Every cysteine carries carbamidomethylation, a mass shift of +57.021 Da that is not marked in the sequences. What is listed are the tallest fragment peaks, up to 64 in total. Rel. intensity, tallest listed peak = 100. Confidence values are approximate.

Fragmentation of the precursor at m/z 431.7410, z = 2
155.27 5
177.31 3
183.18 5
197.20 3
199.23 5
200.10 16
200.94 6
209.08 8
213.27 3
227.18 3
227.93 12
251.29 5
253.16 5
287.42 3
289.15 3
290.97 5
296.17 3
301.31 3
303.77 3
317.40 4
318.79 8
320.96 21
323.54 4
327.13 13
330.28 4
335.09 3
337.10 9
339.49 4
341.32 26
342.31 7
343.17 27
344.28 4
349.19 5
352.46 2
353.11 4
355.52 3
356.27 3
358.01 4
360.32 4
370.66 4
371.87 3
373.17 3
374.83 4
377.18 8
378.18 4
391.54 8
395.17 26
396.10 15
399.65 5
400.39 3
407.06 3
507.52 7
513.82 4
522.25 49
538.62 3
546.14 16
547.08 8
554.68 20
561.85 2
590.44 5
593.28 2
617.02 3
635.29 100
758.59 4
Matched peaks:
* 522.25 = y4+
* 635.29 = y5+
* 227.93 = b2+
* 341.32 = b3+
* 200.10 = a2+
Putative peptide: NLLLM(ox)DK
Confidence: favoured

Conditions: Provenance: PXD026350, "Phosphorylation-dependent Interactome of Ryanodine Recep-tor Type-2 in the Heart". Biological source: Mus musculus. Experimental condition: material: heart ventricle lysate. Proteins were proteolysed with trypsin. How were the spectra acquired? On LTQ Orbitrap Discovery, using CID. Fragment masses are of low resolution, good to about 0.5 m/z.